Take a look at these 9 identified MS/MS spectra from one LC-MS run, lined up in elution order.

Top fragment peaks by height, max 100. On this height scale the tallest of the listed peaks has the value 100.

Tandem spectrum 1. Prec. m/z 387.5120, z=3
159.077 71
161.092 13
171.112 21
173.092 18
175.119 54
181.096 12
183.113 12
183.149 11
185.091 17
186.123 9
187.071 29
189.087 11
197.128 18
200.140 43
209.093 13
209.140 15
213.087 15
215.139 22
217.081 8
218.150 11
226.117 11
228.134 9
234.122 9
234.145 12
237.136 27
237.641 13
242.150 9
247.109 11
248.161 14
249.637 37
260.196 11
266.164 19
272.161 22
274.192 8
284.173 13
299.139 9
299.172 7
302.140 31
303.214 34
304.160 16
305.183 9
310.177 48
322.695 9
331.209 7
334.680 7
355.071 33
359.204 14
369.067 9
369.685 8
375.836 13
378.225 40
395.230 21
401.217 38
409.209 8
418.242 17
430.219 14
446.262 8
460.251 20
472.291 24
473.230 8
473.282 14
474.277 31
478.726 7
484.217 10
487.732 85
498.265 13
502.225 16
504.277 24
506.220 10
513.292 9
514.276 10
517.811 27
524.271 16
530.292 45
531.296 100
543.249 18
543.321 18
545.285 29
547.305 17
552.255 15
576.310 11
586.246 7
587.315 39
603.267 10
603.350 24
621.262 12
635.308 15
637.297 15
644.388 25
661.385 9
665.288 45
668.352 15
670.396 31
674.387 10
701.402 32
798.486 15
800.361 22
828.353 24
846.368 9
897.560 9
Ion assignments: y_2 = 310.177; y_6^2 = 430.219; y_7^2 = 487.732; y_8^2 = 552.255; b_2 = 187.071; y_7-18^2 = 478.726; y_8-18^2 = 543.249; a_2 = 159.077
Top hit: GEDRETYYK
Probability: 0.90
Alternative assignments: -

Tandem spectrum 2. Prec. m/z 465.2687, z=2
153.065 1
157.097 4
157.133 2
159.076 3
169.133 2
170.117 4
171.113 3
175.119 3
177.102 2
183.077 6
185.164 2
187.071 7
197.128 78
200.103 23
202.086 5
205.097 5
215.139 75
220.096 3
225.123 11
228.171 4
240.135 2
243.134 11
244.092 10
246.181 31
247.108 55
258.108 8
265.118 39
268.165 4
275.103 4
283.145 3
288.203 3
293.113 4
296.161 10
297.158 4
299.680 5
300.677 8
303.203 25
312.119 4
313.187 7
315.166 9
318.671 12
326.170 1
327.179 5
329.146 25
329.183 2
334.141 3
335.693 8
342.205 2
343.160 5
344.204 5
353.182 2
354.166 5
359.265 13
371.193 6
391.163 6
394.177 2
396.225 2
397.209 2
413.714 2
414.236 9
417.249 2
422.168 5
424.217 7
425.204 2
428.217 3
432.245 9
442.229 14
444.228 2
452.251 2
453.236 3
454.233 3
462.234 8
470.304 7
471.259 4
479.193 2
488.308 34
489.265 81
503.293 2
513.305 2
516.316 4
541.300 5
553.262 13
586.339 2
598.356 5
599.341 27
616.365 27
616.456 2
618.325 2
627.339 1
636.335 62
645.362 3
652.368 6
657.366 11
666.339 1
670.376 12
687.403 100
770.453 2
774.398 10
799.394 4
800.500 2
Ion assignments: y_2 = 246.181; y_3 = 359.265; y_4 = 488.308; y_5 = 616.365; y_6 = 687.403; y_6^2 = 344.204; b_2 = 243.134; b_4 = 442.229; y_2-18 = 228.171; y_5-18 = 598.356; y_5-17 = 599.341; y_5-18^2 = 299.680; y_6-17 = 670.376; y_6-17^2 = 335.693; b_2-18 = 225.123; b_3-18 = 296.161; b_4-18 = 424.217; b_4-17 = 425.204; b_5-18 = 553.262; b_6-18 = 666.339; a_2 = 215.139; a_4 = 414.236; int IAQ = 313.187; int AQE = 329.146; int EIV = 342.205; int QEI-18 = 353.182; int QEI = 371.193
Top hit: EIAQEIVK
Probability: 0.99
Alternative assignments: -

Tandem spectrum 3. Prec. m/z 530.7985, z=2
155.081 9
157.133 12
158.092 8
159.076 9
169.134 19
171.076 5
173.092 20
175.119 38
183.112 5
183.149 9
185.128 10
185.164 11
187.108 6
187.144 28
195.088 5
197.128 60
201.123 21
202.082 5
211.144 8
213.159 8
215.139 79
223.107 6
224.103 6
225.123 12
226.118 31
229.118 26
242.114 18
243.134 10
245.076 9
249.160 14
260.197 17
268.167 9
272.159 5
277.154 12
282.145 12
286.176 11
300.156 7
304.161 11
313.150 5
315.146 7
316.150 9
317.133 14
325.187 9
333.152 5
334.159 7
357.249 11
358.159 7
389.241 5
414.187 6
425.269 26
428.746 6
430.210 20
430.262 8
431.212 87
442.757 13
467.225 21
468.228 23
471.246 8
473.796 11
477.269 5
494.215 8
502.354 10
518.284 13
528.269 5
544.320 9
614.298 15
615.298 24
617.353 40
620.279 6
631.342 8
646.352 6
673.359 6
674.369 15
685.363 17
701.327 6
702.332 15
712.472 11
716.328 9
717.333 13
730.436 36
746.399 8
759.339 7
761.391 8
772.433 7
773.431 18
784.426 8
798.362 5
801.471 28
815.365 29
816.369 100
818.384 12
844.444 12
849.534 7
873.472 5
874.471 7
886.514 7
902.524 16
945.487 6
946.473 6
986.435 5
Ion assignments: y_2 = 260.197; y_3 = 389.241; y_4 = 518.284; y_5 = 617.353; y_6 = 730.436; y_7 = 801.471; y_8 = 902.524; b_2 = 159.076; y_8-18^2 = 442.757; b_3-18 = 242.114; b_4-18 = 313.150
Top hit: ASTALVEEIK
Probability: 0.90
Alternative assignments: -

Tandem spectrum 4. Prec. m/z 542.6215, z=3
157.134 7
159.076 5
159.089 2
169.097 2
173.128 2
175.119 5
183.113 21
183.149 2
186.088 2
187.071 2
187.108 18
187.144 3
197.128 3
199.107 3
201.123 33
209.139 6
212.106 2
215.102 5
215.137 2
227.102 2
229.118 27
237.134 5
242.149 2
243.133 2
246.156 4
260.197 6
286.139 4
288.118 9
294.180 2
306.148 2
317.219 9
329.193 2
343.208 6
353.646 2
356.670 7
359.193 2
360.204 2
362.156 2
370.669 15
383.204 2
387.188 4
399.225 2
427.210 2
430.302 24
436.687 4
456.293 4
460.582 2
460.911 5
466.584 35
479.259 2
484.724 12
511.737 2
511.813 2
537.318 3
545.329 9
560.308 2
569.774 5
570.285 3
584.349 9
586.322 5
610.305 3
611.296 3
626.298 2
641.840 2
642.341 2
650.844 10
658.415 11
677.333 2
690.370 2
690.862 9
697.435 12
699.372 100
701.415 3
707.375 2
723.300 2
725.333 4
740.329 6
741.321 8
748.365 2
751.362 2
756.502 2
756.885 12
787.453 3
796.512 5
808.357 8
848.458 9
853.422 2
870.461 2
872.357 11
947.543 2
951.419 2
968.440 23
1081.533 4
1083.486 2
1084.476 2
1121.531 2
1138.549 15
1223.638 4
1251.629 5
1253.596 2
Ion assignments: y_2 = 260.197; y_3 = 317.219; y_4 = 430.302; y_5 = 545.329; y_6 = 658.415; y_7 = 787.453; y_10^2 = 586.322; y_11^2 = 650.844; y_12^2 = 699.372; y_12^3 = 466.584; y_13^2 = 756.885; b_2 = 229.118; b_8 = 968.440; b_8^2 = 484.724; b_9 = 1081.533; y_11-18^2 = 641.840; y_12-18^2 = 690.370; y_12-17^2 = 690.862; y_13-17^2 = 748.365; b_8-17 = 951.419; a_2 = 201.123; int PE-28 = 199.107; int EL-28 = 215.137; int PE = 227.102; int EL = 243.133; int DLG = 286.139; int PER = 383.204; int LDLG = 399.225; int PERNNE = 740.329; y_11-18^2+i = 642.341
Top hit: LDPERNNELDLGIK
Probability: 0.99
Alternative assignments: -

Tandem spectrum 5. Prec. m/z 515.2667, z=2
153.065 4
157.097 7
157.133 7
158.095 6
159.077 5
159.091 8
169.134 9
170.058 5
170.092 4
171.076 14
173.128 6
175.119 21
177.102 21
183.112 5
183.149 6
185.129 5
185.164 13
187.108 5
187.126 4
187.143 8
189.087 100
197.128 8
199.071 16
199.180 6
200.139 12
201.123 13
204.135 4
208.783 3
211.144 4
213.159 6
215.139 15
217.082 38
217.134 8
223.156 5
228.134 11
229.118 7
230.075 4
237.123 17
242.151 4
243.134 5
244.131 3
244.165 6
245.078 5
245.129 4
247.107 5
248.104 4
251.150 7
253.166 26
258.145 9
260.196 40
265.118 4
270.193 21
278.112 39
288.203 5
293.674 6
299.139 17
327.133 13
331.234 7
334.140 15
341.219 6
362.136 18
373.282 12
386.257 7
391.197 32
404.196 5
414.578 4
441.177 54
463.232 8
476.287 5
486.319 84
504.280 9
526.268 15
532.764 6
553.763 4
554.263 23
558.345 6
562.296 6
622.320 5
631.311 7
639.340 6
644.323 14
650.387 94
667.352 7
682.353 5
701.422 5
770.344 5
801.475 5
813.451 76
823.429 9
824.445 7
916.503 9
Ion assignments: y_2 = 260.196; y_3 = 373.282; y_4^2 = 244.165; y_5 = 650.387; y_6 = 813.451; b_2 = 217.082; b_6 = 770.344; b_2-18 = 199.071; b_3-18 = 362.136; a_2 = 189.087; int NII = 341.219; int YNI = 391.197; int YYN = 441.177; int YNII = 504.280; int YYNI = 554.263
Top hit: DTYYNIIK
Probability: 0.98
Alternative assignments: -

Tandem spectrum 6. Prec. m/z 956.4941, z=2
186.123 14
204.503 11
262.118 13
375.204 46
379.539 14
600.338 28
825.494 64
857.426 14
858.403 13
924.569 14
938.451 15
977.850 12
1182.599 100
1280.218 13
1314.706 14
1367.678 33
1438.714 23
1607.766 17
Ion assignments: y_6 = 600.338; y_8 = 857.426; y_11 = 1182.599; y_13 = 1367.678; y_14 = 1438.714; b_3 = 375.204; int FN = 262.118
Top hit: IFNVAGQPIDEQGPVEAK
Probability: 0.90
Alternative assignments: -

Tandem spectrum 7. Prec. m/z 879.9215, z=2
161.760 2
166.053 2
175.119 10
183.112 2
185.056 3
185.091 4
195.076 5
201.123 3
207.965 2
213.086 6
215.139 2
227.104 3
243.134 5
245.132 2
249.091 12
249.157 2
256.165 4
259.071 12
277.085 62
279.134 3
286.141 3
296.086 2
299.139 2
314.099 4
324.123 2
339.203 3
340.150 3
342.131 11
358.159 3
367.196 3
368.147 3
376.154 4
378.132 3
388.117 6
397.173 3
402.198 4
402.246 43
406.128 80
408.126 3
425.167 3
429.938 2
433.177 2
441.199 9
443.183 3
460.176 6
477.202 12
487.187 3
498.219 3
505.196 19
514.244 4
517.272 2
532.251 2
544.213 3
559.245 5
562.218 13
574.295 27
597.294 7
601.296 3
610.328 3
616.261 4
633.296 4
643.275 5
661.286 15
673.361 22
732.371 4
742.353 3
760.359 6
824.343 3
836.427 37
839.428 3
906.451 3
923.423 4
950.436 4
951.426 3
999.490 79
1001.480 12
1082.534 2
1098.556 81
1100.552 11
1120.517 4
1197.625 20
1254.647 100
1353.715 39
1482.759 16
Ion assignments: y_1 = 175.119; y_4 = 402.246; y_5 = 517.272; y_6 = 574.295; y_7 = 673.361; y_8 = 836.427; y_9 = 999.490; y_10 = 1098.556; y_11 = 1197.625; y_12 = 1254.647; y_13 = 1353.715; y_14 = 1482.759; b_2 = 277.085; b_3 = 406.128; b_4 = 505.196; b_5 = 562.218; b_6 = 661.286; b_7 = 760.359; b_8 = 923.423; b_2-64 = 213.086; b_2-18 = 259.071; b_3-64 = 342.131; b_3-18 = 388.117; b_4-64 = 441.199; b_4-18 = 487.187; b_5-64 = 498.219; b_6-18 = 643.275; a_2 = 249.091; a_3 = 378.132; a_4 = 477.202; a_6 = 633.296; int VGV = 256.165; int EVG = 286.141; int EEV-18 = 340.150; int EEV = 358.159
Top hit: M[+15.9949]EEVGVVYYVGDGVAR
Probability: 0.99
Alternative assignments: -

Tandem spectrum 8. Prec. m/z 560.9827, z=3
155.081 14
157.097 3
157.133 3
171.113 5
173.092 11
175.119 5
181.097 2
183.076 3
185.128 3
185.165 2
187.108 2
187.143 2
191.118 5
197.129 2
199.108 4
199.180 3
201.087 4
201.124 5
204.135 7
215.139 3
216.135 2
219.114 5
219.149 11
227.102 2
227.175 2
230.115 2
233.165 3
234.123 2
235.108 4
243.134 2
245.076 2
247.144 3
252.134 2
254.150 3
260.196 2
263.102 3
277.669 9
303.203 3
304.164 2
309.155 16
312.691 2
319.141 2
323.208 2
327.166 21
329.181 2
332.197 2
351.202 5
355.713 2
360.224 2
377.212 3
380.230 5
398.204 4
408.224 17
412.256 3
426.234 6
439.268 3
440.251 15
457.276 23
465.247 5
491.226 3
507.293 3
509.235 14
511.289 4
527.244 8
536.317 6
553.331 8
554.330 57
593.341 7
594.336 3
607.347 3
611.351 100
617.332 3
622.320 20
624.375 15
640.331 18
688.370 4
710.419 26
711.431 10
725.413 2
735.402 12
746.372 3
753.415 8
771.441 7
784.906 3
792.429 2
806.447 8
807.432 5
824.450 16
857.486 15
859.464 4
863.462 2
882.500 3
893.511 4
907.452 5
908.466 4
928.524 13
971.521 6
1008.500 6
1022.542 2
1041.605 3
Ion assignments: y_2 = 204.135; y_3 = 303.203; y_4 = 360.224; y_5 = 457.276; y_6 = 554.330; y_6^2 = 277.669; y_7 = 611.351; y_8 = 710.419; y_8^2 = 355.713; y_9 = 857.486; y_10 = 928.524; y_11 = 1041.605; b_2 = 201.087; b_5 = 527.244; b_6 = 640.331; b_7 = 753.415; b_8 = 824.450; b_9 = 971.521; y_2-17 = 187.108; y_5-17 = 440.251; b_2-18 = 183.076; b_5-18 = 509.235; b_6-18 = 622.320; b_7-18 = 735.402; b_8-18 = 806.447; b_8-17 = 807.432; a_2 = 173.092; int GP = 155.081; int VG = 157.097; int LA-28 = 157.133; int PT-28 = 171.113; int PT-18 = 181.097; int LA = 185.128; int AF-28 = 191.118; int PT = 199.108; int IL-28 = 199.180; int AF = 219.114; int FV-28 = 219.149; int IL = 227.175; int TQ = 230.115; int FV = 247.144; int GPP = 252.134; int VGP = 254.150; int FVG = 304.164; int GPPG = 309.155; int PTQ = 327.166; int LAF = 332.197; int VGPP = 351.202; int APTQ = 398.204; int PPGVG = 408.224; int PTQIL = 553.331; int PTQILA = 624.375
Top hit: EAPTQILAFVGPPGVGK
Probability: 0.99
Alternative assignments: -

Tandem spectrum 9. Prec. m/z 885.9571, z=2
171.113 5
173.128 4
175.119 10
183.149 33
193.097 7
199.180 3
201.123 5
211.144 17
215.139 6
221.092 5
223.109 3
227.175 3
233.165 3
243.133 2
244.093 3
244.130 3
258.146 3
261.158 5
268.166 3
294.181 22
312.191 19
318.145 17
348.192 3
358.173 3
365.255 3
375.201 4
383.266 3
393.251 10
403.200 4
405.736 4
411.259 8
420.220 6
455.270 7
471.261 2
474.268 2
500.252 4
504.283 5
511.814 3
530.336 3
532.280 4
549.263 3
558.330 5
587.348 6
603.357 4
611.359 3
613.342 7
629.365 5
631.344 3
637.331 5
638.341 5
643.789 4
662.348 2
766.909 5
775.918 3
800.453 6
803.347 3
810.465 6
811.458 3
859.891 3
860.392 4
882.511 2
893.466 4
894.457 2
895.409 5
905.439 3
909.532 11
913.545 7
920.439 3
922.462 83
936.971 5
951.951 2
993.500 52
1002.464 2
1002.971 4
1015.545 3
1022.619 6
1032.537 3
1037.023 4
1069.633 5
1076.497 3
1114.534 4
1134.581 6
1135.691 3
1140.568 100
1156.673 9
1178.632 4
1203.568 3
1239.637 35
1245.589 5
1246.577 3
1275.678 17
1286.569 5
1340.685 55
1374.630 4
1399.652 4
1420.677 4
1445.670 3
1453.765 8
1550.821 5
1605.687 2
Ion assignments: y_1 = 175.119; y_4 = 420.220; y_5 = 549.263; y_6 = 662.348; y_8 = 922.462; y_9 = 993.500; y_10 = 1140.568; y_11 = 1239.637; y_12 = 1340.685; y_13 = 1453.765; y_14 = 1550.821; y_14^2 = 775.918; b_2 = 221.092; b_3 = 318.145; b_5 = 532.280; b_6 = 631.344; y_8-17 = 905.439; y_14-18^2 = 766.909; a_2 = 193.097; a_5 = 504.283; int TV-28 = 173.128; int PI-28 = 183.149; int TV = 201.123; int PI = 211.144; int IT = 215.139; int LE = 243.133; int PIT-18 = 294.181; int PIT = 312.191; int TVF = 348.192; int PITV = 411.259; int PITVF = 558.330; int PITVFA = 629.365
Top hit: GYPITVFAPYLESASR
Probability: 0.99
Alternative assignments: -
Probable co-eluting peptide: GFRPPALAVILVGNDPASEIYVNNK/3 at m/z 885.48, with y_2 = 261.158; y_3 = 375.201; y_4 = 474.268; y_5 = 637.331; b_8 = 810.465; b_9 = 909.532; b_10 = 1022.619; y_10 = 1134.581; b_11 = 1135.691; y_13 = 1420.677

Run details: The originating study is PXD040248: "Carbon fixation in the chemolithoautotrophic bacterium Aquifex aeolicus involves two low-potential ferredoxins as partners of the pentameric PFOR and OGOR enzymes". The biological material was derived from Aquifex aeolicus. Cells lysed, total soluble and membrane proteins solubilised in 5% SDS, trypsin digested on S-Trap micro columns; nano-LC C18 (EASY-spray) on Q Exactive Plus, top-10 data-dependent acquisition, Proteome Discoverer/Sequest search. Experimental condition: strain: VF5; material: cells; medium: SME mineral medium with thiosulfate under H2/CO2; time: late exponential phase; extract: total protein extract (5% SDS), S-Trap digestion. For digestion, trypsin was used. The data were collected using HCD fragmentation.